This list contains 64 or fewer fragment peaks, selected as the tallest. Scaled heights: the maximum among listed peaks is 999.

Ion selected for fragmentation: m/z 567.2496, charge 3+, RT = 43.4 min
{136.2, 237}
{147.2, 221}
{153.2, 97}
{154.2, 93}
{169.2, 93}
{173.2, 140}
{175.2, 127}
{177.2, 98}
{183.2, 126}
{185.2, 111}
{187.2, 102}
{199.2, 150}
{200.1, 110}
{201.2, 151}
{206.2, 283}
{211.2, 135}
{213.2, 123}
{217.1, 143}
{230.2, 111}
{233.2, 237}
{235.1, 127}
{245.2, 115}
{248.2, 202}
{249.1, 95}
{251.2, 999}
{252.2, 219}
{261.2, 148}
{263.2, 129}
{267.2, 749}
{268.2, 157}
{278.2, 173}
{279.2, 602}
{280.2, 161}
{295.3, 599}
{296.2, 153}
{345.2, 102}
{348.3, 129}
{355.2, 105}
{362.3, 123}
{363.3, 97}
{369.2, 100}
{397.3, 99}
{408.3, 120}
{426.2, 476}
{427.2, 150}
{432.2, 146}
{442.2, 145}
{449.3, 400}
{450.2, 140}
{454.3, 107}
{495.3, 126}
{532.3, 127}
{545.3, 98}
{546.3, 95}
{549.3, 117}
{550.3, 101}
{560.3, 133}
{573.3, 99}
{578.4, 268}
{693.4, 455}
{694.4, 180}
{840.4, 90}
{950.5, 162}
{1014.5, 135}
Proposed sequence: MFFFLSSM[Oxidation]DESNTK 0.99
Modifications: oxidation on M8
Chemical formula: C75H110N16O25S2
Calculated mass: 1698.7269 Da
Error: +0.0 ppm
Matched intensity: 43%
Neutral mass: 1698.727 Da
Peak identities: 147.2 is y1, 230.2 is y2-H2O, 248.2 is y2, 251.2 is a2, 279.2 is b2, 345.2 is y3-NH3, 362.3 is y3, 408.3 is b3-H2O, 426.2 is b3, 427.2 is b3 iso1, 432.2 is y4-NH3, 449.3 is y4, 450.2 is y4 iso1, 545.3 is a4, 560.3 is y5-H2O, 573.3 is b4, 578.4 is y5, 693.4 is y6, 694.4 is y6 iso1, 840.4 is y7, 1014.5 is y9

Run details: Organism(s): Apis mellifera. The sample: material: hemocytes; extract: cell-surface tryptic shaving peptides. Protease for the digest: trypsin. Recorded with HCD fragmentation (instrument: Orbitrap Exploris 240). The fragment scans are low resolution (about ±0.5 m/z).